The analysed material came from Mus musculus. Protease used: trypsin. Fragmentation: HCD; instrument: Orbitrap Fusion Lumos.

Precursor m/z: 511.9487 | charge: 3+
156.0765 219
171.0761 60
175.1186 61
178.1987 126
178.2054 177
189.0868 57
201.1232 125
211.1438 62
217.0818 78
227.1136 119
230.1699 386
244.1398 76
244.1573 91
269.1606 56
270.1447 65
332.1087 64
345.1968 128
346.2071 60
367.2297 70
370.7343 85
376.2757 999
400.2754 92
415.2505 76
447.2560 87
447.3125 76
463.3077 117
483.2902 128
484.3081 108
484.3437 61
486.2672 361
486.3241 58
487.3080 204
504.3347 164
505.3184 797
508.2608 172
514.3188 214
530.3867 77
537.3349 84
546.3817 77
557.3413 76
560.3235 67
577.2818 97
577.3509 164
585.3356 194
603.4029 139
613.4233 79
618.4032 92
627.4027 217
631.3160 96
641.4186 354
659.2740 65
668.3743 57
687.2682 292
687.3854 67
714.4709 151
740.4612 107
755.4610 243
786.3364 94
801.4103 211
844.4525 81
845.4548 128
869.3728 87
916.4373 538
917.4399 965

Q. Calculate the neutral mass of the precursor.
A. (m/z − 1.00728) × 3 = 1532.824 Da.

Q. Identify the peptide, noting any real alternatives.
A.
1. SRLEVTDDLEK[+229.1629] [99%]

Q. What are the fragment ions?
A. 227.11 b2-NH3, 230.17 intact tag, 244.14 b2, 244.16 y2-H2O^2, 332.11 int(TDD), 376.28 y1, 486.27 b4, 487.31 y2-H2O, 505.32 y2, 557.34 a5, 585.34 b5, 618.40 y3, 668.37 b6-H2O, 801.41 b7, 916.44 b8

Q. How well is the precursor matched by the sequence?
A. The expected m/z is 511.9489, making the error -0.4 ppm.

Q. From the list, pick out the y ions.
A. y1, y2 and y3.